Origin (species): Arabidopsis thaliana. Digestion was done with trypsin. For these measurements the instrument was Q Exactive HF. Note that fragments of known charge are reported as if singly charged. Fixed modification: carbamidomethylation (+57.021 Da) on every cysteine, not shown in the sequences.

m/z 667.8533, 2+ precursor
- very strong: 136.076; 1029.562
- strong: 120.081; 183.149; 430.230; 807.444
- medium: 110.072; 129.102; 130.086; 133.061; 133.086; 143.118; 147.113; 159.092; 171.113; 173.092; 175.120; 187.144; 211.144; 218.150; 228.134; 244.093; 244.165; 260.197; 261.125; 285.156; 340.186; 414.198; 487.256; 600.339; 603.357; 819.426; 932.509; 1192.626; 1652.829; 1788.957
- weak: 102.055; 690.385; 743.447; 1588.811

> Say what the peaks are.
immonium E: 102.06
immonium F: 120.08
y1-H2O: 129.10
y1-NH3: 130.09
immonium Y: 136.08
y1: 147.11
internal PI-CO: 183.15
internal PI: 211.14
y2: 218.15
internal YP: 261.13
internal PIE: 340.19
y4: 430.23
internal PIEF: 487.26
internal PIEFI: 600.34
y6: 690.39
y7: 819.43
y8: 932.51
y9: 1029.56
y10: 1192.63

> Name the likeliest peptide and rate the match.
AAYPIEFIPN[+0.9840]AK
Posterior probability: 98%

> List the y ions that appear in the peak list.
y1, y2, y4, y6, y7, y8, y9 and y10.

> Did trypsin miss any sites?
Zero.

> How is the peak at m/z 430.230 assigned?
The ion at m/z 430.230 is y4, corresponding to the last 4 residues (PNAK), charge 1+.